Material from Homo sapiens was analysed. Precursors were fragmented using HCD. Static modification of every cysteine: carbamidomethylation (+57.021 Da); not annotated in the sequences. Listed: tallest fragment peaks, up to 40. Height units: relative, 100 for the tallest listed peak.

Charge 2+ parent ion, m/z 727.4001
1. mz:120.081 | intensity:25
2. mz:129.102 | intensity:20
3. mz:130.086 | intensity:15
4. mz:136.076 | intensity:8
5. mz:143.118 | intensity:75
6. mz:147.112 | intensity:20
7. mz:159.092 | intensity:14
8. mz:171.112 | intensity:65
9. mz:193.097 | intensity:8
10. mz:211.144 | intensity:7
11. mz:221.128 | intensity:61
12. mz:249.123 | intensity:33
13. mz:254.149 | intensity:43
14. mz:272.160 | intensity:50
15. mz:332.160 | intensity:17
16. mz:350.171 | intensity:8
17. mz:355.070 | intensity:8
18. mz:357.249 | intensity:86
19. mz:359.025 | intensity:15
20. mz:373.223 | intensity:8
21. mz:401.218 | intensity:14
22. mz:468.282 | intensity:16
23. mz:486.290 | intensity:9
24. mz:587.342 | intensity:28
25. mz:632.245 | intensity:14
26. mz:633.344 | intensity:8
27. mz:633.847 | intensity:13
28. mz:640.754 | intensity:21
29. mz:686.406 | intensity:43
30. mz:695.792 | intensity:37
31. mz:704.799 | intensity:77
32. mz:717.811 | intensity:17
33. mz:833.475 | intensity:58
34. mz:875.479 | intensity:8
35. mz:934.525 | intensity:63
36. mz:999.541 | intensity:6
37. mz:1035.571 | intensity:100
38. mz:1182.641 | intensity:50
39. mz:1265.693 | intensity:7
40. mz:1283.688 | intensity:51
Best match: AVTFTTFVTEPLK
Match confidence: almost certain
Modifications: none
Precursor error: -0.5 ppm
Backbone bonds with an ion: 10 of 12
Protein match: Chloride channel CLIC-like protein 1 (CLCC1, Q96S66)
Position in protein: 301-313
Species: Homo sapiens
Precursor neutral mass: 1452.786 Da
Fragment annotation: imm F = 120.081, y1-18 = 129.102, y1-17 = 130.086, a2 = 143.118, y1 = 147.112, b2 = 171.112, internal PL = 211.144, internal TF-28 = 221.128, internal TF = 249.123, b3-18 = 254.149, b3 = 272.160, internal TFT-18 = 332.160, internal TFT = 350.171, y3 = 357.249, b4-18 = 401.218, y4-18 = 468.282, y4 = 486.290, y5 = 587.342, y11-18(2+) = 633.344, y6 = 686.406, y7 = 833.475, y8 = 934.525, y9 = 1035.571, y10 = 1182.641, y11 = 1283.688